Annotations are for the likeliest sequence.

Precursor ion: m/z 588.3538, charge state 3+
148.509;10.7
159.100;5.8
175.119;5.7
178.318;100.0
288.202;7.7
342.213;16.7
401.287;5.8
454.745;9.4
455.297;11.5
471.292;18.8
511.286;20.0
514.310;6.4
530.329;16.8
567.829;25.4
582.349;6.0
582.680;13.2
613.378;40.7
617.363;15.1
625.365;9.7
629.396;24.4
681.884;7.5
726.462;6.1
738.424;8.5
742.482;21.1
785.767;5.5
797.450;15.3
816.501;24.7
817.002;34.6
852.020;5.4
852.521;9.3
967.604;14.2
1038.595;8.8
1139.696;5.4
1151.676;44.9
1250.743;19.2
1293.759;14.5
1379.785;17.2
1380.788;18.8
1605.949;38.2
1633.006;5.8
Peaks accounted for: 175.119 (y1); 288.202 (y2); 401.287 (y3); 530.329 (y4); 629.396 (y5); 742.482 (y6); 159.100 (z1); 514.310 (z4); 613.378 (z5); 726.462 (z6); 967.604 (z8); 1139.696 (z10); 1293.759 (z12); 816.501 (z15(2+)); 511.286 (b5); 454.745 (b9(2+)); 567.829 (b11(2+)); 617.363 (b12(2+)); 681.884 (b13(2+)); 738.424 (b14(2+)); 471.292 (c4); 625.365 (c6); 797.450 (c8); 1038.595 (c10); 1151.676 (c11); 1250.743 (c12); 1379.785 (c13); 1605.949 (c15); 1633.006 (z15+H); 582.349 (p-H2O(3+)); 582.680 (p-NH3(3+)); 817.002 (z15(2+) 13C); 1380.788 (c13 13C)
Proposed peptide: DKPLGPATQILVELLR
Probability: 0.99
Modifications: none
Monoisotopic mass: 1762.0353 Da
Precursor mass error: +2.4 ppm
Backbone bonds with an ion: 12 of 15
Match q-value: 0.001
Observed mass: 1762.040 Da
Residues whose order the peaks leave open: K2-L4, A7-T8

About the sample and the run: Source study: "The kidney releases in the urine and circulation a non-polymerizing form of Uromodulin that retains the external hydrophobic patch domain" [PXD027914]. Sample conditions: organism: Homo sapiens; method: Orbitrap Fusion Lumos, trypsin digest, EThcD. For digestion, trypsin was used. Fragmentation was done with EThcD.